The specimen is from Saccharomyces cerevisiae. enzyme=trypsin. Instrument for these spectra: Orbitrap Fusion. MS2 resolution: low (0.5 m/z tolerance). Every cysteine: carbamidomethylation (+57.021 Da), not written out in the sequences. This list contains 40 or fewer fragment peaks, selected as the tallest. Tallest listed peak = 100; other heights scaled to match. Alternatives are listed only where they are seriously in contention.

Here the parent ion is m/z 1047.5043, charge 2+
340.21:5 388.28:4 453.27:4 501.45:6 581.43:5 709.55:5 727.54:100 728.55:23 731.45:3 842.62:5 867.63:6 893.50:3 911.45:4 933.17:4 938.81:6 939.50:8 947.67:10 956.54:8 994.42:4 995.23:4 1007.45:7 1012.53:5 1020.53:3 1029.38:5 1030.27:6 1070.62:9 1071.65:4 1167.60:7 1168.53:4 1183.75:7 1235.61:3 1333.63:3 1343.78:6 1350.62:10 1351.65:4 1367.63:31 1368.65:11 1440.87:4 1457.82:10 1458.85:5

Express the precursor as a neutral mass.
With 1.00728 as the proton mass, (m/z − 1.00728) × 2 = 2092.994 Da.

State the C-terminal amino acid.
Lysine (K).

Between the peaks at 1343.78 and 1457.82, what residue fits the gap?
A residue mass of 114.04, that of asparagine (N), matches the observed gap of 114.04.

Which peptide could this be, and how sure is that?
SICFENCLNNDPEILKK
Est. probability: 99%
Alternatives: none

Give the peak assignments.
y3 at 388.28, y4 at 501.45, y6-18 at 709.55, y6 at 727.54, y6+i at 728.55, y7 at 842.62, y14^2 at 867.63, b7-18 at 893.50, b7 at 911.45, y8-17 at 939.50, y15^2 at 947.67, y8 at 956.54, b8-17 at 1007.45, y9 at 1070.62, y9+i at 1071.65, y10 at 1183.75, b10-17 at 1235.61, y11 at 1343.78, b11-17 at 1350.62, b11-17+i at 1351.65, b11 at 1367.63, b11+i at 1368.65, y12-17 at 1440.87, y12 at 1457.82, y12+i at 1458.85

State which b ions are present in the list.
b7 and b11.

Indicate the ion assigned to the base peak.
For m/z 727.54, the assignment is y6: the last 6 residues (PEILKK), charge 1+.

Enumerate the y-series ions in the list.
y3, y4, y6, y7, y8, y9, y10, y11, y12, y14 and y15.

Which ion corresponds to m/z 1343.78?
The signal at m/z 1343.78 is annotated y11: the last 11 residues (CLNNDPEILKK), charge 1+.